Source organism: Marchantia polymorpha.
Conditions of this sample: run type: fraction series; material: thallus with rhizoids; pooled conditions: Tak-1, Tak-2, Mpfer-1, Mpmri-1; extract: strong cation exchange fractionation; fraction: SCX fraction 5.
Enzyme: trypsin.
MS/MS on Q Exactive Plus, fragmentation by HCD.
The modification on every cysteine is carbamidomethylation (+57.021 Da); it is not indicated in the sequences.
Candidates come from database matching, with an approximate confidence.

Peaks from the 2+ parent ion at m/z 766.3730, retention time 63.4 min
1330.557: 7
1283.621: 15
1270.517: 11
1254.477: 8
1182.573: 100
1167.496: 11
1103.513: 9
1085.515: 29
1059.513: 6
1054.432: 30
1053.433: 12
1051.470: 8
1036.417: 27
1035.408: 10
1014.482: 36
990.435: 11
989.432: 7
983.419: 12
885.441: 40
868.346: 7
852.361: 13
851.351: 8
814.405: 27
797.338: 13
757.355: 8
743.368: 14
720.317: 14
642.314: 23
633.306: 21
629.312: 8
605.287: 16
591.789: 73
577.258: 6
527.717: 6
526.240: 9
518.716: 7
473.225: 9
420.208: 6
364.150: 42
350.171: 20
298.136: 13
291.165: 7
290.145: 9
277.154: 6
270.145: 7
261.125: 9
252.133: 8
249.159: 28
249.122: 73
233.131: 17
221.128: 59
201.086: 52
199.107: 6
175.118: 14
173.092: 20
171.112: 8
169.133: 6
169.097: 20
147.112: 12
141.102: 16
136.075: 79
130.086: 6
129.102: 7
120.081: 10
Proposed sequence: TFTPAEAANRPEDL (confidence 0.99)
Formula: C66H102N18O24; Theoretical neutral mass: 1530.7314 Da; Precursor mass error: +0.0 ppm; Matched intensity: 56%; Bonds covered: 8 of 13; From protein: BolA-like protein (AXG93_4316s1400, A0A176VSC0); Protein positions: 158-171; Observed mass: 1530.731 Da
Identified fragments: y(4) 473.225, y(6) 743.368, y(7) 814.405, y(8) 885.441, y(9) 1014.482, y(10) 1085.515, y(11) 1182.573, y(11)(2+) 591.789, y(12) 1283.621, y(12)(2+) 642.314, b(2) 249.122, b(3) 350.171, b(10) 1059.513, y(12)-H2O(2+) 633.306, a(2) 221.128, PA-CO internal 141.102, PA internal 169.097, TP-CO internal 171.112, AE-CO internal 173.092, TP internal 199.107, AE internal 201.086, TPA-H2O internal 252.133, TPA internal 270.145, F immonium 120.081